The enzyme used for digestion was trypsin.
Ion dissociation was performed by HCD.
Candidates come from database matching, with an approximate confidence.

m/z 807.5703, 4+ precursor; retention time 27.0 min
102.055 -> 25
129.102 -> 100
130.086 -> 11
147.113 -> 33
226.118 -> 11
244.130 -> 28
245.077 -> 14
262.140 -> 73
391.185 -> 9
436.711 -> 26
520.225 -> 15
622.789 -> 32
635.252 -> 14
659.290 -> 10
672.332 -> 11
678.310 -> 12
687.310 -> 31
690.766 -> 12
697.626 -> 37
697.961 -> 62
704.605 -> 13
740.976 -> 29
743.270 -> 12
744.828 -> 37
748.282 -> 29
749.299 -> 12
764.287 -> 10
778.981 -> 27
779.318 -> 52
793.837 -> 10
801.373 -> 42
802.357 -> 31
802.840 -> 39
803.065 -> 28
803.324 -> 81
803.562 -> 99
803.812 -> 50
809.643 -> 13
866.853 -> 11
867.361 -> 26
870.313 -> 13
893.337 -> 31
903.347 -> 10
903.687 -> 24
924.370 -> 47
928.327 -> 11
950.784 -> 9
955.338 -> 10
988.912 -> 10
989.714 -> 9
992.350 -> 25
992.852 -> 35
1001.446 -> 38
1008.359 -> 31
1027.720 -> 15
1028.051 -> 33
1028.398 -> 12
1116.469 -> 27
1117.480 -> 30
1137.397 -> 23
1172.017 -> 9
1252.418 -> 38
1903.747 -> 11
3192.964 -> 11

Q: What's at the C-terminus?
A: It is lysine (K).

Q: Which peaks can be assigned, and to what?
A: y(1) (147.113); y(2) (262.140); y(3) (391.185); y(4) (520.225); y(5) (635.252); y(6) (764.287); y(7) (893.337); y(8) (1008.359); y(9) (1137.397); y(10) (1252.418); y(11)(2+) (690.766); y(12)(2+) (748.282); y(14)(2+) (870.313); y(16)(2+) (992.350); y(17)(3+) (704.605); y(20)(3+) (809.643); b(5) (672.332); b(6) (801.373); b(7)(2+) (436.711); b(8) (1001.446); b(9) (1116.469); b(10)(2+) (622.789); b(11)(2+) (687.310); b(12)(2+) (744.828); b(14)(2+) (866.853); b(15)(2+) (924.370); b(16)(3+) (659.290); b(17)(3+) (697.626); b(19)(3+) (778.981); b(22)(3+) (903.347); b(25)(3+) (1027.720); y(1)-H2O (129.102); y(1)-NH3 (130.086); y(2)-H2O (244.130); y(13)-H2O(2+) (803.812); b(11)-H2O(2+) (678.310); b(13)-NH3(2+) (793.837); prec-H2O(4+) (803.065); prec-NH3(4+) (803.324); int ED (245.077); imm(E) (102.055); b(17)(3+) iso1 (697.961); b(19)(3+) iso1 (779.318); b(22)(3+) iso1 (903.687); y(16)(2+) iso1 (992.852); b(25)(3+) iso1 (1028.051); b(9) iso1 (1117.480)

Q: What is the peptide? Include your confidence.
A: RKEEEEAEDKEDDEDKDEDEEDEEDK
Probability correct: 99%

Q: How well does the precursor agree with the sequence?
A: The m/z calculates to 807.5711, so the error is -1.0 ppm.

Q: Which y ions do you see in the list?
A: y1, y2, y3, y4, y5, y6, y7, y8, y9, y10, y11, y12, y14, y16, y17 and y20.

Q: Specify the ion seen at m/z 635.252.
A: m/z 635.252 is labelled y(5), which refers to the last 5 residues (DEEDK), charge 1+.

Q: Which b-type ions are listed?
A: b5, b6, b7, b8, b9, b10, b11, b12, b14, b15, b16, b17, b19, b22 and b25.